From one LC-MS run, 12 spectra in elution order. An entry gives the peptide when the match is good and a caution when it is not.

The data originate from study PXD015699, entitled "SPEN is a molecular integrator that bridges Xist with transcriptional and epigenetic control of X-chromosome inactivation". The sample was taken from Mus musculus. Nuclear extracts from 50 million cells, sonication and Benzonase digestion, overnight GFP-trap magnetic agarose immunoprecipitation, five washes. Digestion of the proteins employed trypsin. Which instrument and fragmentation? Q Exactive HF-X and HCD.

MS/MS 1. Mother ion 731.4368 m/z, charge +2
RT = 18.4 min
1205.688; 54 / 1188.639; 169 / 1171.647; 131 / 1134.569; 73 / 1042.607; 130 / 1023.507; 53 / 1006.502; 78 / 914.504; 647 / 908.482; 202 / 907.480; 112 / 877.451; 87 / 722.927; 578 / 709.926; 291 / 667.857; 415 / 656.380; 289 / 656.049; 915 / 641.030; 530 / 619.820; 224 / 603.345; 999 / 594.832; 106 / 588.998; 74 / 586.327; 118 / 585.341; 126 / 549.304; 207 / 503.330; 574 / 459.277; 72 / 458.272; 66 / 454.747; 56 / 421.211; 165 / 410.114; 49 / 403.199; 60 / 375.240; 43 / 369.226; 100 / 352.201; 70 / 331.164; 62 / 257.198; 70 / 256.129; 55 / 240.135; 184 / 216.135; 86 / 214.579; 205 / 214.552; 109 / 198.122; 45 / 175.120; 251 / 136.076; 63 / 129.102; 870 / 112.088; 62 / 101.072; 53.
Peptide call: KKPNATRPVTPPR [50%]; another sequence or form [50%]
Peaks accounted for: [(175.120, "y1"), (369.226, "y3"), (1205.688, "y11"), (603.345, "y11 2+"), (257.198, "b2"), (352.201, "y3-NH3"), (594.832, "y11-NH3 2+"), (722.927, "p-NH3 2+"), (112.088, "imm R-NH3")]

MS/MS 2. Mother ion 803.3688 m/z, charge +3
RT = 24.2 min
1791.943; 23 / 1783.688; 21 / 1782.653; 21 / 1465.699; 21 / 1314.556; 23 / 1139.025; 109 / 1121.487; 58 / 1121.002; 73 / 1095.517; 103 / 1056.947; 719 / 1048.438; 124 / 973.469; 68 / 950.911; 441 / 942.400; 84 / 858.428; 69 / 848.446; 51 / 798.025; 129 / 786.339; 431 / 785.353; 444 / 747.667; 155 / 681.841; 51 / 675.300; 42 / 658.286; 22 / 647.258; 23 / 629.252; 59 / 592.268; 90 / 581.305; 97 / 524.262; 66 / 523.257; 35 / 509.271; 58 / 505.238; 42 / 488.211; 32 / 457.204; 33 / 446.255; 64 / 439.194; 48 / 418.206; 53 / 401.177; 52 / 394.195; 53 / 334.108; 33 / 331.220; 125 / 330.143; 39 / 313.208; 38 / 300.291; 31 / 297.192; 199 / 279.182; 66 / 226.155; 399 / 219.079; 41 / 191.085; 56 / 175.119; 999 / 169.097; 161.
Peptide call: MSDETELHSSEKGETEESVRK [90%]
Peaks accounted for: [(848.446, "y7"), (1465.699, "y13"), (858.428, "y15 2+"), (973.469, "y17 2+"), (1095.517, "y19 2+"), (1139.025, "y20 2+"), (219.079, "b2"), (334.108, "b3"), (191.085, "a2")]

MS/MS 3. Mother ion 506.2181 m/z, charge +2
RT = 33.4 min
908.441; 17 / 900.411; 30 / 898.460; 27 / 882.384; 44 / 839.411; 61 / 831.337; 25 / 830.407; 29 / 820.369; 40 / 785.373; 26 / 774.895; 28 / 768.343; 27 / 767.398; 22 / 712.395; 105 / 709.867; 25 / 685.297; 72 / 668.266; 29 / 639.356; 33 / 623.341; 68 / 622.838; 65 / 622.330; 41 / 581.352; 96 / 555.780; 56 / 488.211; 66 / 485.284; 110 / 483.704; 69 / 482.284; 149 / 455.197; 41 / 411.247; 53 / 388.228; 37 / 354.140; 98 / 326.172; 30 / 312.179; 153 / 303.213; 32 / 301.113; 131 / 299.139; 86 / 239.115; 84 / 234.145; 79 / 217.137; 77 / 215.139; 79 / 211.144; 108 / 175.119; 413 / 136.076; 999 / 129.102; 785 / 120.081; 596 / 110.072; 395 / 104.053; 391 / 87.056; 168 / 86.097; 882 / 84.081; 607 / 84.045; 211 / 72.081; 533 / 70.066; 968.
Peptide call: no reliable match

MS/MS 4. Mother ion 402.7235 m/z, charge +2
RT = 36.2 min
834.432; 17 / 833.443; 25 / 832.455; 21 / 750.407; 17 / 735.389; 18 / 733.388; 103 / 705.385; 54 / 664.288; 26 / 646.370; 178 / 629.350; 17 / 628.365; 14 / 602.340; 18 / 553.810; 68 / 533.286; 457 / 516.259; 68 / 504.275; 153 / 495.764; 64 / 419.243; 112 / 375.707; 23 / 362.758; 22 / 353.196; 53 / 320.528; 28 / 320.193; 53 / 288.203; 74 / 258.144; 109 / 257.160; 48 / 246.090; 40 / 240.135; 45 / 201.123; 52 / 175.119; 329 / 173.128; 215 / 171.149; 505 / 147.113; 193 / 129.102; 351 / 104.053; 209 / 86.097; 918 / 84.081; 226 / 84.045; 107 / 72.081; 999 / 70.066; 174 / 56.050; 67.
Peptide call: ASINMLR [90%]
Peaks accounted for: [(175.119, "y1"), (288.203, "y2"), (419.243, "y3"), (533.286, "y4"), (646.370, "y5"), (516.259, "y4-NH3"), (629.350, "y5-NH3"), (86.097, "imm L/I"), (104.053, "imm M")]

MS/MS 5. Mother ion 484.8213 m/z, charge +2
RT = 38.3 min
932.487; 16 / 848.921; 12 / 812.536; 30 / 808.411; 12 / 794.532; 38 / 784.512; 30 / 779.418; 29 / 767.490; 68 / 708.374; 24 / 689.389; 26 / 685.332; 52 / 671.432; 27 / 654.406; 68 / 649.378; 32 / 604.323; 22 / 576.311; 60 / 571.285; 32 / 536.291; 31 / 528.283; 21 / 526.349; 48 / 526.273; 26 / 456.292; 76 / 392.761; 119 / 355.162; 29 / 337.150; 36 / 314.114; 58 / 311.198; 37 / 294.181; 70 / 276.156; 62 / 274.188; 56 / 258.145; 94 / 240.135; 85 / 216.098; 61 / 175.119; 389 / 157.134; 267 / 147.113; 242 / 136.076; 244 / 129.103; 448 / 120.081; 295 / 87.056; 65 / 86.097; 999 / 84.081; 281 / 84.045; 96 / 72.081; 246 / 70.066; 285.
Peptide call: no reliable match

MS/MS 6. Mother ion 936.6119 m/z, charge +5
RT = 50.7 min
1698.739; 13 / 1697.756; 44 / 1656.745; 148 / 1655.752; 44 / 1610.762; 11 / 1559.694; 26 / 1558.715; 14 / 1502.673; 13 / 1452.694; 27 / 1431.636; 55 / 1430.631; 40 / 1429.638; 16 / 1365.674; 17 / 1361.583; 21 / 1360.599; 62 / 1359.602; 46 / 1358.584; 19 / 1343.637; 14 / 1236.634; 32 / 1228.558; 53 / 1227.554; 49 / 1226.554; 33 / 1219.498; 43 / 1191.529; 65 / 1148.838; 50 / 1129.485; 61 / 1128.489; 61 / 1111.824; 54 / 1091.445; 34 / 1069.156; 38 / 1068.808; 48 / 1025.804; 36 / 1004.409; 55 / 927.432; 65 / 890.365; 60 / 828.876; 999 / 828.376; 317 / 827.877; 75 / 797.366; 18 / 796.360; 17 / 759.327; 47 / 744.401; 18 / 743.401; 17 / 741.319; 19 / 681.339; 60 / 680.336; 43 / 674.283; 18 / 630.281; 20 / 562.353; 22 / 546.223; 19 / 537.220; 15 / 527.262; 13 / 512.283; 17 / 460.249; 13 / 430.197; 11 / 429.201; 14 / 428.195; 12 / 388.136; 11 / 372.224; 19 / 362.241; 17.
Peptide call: not identified

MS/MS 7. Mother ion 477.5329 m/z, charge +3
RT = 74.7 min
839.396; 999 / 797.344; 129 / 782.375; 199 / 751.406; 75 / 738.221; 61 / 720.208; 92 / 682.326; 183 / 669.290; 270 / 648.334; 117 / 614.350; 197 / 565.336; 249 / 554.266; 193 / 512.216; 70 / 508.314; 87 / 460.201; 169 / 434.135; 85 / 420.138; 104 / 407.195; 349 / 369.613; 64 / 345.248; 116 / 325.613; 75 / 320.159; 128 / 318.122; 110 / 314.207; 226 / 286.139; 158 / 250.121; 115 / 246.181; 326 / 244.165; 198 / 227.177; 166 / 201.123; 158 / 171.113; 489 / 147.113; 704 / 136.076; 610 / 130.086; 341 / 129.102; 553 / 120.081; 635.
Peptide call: no confident match

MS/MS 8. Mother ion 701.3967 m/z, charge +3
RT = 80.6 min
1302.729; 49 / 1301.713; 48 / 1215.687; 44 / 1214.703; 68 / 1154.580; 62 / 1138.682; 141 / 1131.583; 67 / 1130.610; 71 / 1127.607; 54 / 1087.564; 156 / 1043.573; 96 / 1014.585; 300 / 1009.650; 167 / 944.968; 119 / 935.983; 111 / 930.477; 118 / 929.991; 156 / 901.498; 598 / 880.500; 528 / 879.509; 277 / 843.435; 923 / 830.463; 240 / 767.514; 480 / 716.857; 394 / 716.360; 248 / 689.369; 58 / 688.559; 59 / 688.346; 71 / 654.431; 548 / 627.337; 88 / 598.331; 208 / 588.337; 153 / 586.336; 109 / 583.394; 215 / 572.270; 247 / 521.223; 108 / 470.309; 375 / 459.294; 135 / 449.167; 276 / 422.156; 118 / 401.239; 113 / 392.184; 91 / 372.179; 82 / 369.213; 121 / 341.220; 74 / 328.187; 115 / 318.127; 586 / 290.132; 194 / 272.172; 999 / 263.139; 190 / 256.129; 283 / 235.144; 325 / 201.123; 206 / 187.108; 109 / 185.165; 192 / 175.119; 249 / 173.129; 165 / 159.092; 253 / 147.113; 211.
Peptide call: YVAICKPLHYLIIM[+15.9949]RPR [50%]; another sequence or form [50%]
Peaks accounted for: [(175.119, "y1"), (272.172, "y2"), (401.239, "y6 2+"), (263.139, "b2"), (1301.713, "b11"), (235.144, "a2")]
Looks chimeric with: VYEELLAIPVVR [z=2] - b3 392.184, y4 470.309, b4 521.223, y5 583.394, y6 654.431, y7 767.514, y10 1138.682

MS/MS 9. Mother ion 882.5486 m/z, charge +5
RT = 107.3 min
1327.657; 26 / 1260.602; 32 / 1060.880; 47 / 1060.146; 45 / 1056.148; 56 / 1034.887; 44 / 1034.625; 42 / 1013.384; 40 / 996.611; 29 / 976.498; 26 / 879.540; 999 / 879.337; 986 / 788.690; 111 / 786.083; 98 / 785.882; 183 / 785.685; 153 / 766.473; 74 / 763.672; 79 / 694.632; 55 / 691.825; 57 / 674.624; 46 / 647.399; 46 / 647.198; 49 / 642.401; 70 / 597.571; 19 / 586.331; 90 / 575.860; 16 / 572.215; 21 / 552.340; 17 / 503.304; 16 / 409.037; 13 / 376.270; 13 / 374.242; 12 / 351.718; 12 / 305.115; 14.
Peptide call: no confident match

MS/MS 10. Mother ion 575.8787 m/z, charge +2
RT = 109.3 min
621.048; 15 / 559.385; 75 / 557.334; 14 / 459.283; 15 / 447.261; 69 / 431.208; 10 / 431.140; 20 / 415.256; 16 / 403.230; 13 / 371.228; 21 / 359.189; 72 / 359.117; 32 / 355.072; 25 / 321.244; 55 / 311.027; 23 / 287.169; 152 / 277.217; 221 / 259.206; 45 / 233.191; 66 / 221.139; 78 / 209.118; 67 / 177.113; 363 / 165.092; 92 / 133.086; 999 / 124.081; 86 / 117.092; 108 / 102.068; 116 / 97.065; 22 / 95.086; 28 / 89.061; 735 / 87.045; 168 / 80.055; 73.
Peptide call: no peptide assigned

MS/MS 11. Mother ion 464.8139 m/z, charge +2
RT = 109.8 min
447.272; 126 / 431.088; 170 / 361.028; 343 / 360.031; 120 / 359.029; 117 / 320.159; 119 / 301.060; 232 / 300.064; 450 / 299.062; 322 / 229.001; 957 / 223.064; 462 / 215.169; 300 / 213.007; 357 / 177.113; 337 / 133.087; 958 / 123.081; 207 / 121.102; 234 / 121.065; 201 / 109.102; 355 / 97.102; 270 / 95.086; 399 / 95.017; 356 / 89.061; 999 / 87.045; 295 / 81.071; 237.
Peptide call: unassigned

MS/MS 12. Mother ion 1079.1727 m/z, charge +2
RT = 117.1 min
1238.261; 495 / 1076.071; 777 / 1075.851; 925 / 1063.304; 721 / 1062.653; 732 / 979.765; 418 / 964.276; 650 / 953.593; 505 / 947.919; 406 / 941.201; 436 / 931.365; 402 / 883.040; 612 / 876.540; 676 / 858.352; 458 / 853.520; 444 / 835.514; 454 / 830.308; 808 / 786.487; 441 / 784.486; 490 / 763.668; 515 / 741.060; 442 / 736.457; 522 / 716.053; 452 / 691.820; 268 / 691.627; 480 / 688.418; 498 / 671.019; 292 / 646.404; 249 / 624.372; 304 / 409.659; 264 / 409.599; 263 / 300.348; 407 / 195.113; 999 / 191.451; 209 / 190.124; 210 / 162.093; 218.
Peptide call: unknown